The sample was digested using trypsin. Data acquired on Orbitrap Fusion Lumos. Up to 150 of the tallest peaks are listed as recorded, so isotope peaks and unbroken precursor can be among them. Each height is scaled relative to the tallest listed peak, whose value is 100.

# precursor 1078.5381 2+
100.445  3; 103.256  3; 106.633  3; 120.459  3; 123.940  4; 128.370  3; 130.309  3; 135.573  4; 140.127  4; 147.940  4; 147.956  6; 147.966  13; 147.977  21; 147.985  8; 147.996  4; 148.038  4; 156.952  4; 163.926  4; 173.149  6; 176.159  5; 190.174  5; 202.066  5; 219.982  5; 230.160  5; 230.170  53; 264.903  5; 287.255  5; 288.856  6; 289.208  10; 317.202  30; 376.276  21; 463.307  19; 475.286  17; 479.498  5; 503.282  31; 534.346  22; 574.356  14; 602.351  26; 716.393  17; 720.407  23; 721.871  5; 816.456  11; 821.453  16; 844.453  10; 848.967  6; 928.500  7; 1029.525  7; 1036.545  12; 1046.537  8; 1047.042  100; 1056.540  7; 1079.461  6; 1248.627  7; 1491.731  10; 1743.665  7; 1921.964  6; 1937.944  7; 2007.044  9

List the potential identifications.
[TMT6plex]-SWVNQM[Oxidation]ESQTGEASK[TMT6plex]
Conf.: almost certain

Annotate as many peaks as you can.
whole tag 230.17
a1 289.21
b1 317.20
y1 376.28
y2 463.31
a2 475.29
b2 503.28
y3 534.35
a3 574.36
b3 602.35
b4 716.39
y5 720.41
a5 816.46
y6 821.45
b5 844.45
y8 1036.55
precursor-CH4SO++ 1046.54
y10-CH4SO 1248.63

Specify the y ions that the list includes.
y1, y2, y3, y5, y6 and y8.

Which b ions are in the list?
b1, b2, b3, b4 and b5.

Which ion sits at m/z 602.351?
For m/z 602.351, the assignment is b3: the first 3 residues (SWV), charge 1+.